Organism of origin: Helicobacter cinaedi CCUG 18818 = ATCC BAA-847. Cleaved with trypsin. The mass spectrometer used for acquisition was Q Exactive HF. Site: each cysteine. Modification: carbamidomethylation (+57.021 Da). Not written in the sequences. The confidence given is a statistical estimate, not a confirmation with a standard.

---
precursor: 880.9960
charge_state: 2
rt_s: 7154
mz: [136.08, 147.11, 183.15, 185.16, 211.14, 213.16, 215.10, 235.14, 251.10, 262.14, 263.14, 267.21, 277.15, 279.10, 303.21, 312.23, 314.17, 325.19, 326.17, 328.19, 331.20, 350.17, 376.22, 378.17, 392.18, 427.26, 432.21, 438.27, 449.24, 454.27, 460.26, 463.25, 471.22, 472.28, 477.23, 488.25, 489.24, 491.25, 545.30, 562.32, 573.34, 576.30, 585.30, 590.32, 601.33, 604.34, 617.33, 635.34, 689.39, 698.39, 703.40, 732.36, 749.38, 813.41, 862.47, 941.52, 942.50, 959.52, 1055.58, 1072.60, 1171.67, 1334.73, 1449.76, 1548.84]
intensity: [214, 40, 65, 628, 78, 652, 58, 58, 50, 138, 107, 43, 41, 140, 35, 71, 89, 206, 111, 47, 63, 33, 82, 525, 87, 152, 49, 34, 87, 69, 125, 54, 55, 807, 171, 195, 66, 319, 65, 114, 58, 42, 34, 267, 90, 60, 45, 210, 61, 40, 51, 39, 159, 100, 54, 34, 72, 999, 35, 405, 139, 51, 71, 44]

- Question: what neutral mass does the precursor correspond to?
  1759.977 Da, where the mass equals 2 times (m/z − 1.00728).

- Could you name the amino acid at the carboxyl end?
  Residue: lysine (K).

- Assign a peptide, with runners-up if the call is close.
  LVVDYVLPLNYPLDK
Estimated confidence: high, 99%

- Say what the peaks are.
  147.11: y1, 262.14: y2, 472.28: y4, 635.34: y5, 749.38: y6, 862.47: y7, 959.52: y8, 1072.60: y9, 1171.67: y10, 1334.73: y11, 1449.76: y12, 1548.84: y13, 213.16: b2, 312.23: b3, 427.26: b4, 590.32: b5, 689.39: b6, 454.27: y4-H2O, 617.33: y5-H2O, 732.36: y6-NH3, 941.52: y8-H2O, 942.50: y8-NH3, 1055.58: y9-NH3, 185.16: a2, 562.32: a5, 183.15: int LP-CO, 211.14: int LP, 215.10: int VD, 235.14: int YV-CO, 251.10: int DY-CO, 263.14: int YV, 279.10: int DY, 314.17: int VVD, 325.19: int PLN, 376.22: int YVL, 378.17: int VDY, 438.27: int LPLN, 477.23: int VVDY, 488.25: int PLNY, 491.25: int DYVL, 585.30: int PLNYP, 698.39: int PLNYPL, 136.08: Y immonium

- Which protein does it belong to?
  Uncharacterized protein (HCCG_01998, A0ABN0BE72), residues 233 to 247; number of other genes with the same peptide: 1.